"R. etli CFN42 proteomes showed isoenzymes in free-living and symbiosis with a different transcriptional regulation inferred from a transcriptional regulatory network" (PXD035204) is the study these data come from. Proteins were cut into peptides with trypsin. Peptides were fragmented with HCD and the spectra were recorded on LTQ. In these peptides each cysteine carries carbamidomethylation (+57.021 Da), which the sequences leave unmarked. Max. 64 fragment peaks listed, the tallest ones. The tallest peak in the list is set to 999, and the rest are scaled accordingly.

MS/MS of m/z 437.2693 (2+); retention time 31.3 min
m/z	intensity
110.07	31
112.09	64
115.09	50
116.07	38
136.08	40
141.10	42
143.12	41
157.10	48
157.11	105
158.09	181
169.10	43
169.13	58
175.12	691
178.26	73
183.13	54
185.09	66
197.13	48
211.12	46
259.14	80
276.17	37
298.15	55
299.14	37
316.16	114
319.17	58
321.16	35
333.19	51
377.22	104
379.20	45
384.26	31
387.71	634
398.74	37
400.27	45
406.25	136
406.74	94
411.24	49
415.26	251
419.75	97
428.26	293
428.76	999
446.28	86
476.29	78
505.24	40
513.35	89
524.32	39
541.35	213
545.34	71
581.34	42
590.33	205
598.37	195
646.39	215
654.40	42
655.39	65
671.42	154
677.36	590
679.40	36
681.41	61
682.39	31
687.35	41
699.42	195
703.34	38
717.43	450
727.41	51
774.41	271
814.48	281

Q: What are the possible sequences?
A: RATVLGTR
Posterior probability: 0.99

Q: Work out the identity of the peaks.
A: imm. R-NH3 (112.09); y1-H2O (157.11); y1-NH3 (158.09); y1 (175.12); b2-NH3 (211.12); y2-NH3 (259.14); y2 (276.17); y3-NH3 (316.16); y3 (333.19); a4 (400.27); b4-NH3 (411.24); b4 (428.26); p-NH3²⁺ (428.76); y4 (446.28); a5 (513.35); b5-NH3 (524.32); b5 (541.35); y5 (545.34); b6-NH3 (581.34); b6 (598.37); y6 (646.39); a7 (671.42); b7-H2O (681.41); b7-NH3 (682.39); b7 (699.42); y7 (717.43)

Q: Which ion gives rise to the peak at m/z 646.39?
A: Peak m/z 646.39 -> y6: the last 6 residues (TVLGTR), charge 1+.

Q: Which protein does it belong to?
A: C-terminal processing peptidase protein (ctpA, Q2K2W5), residues 293 to 300.

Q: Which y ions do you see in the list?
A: y1, y2, y3, y4, y5, y6 and y7.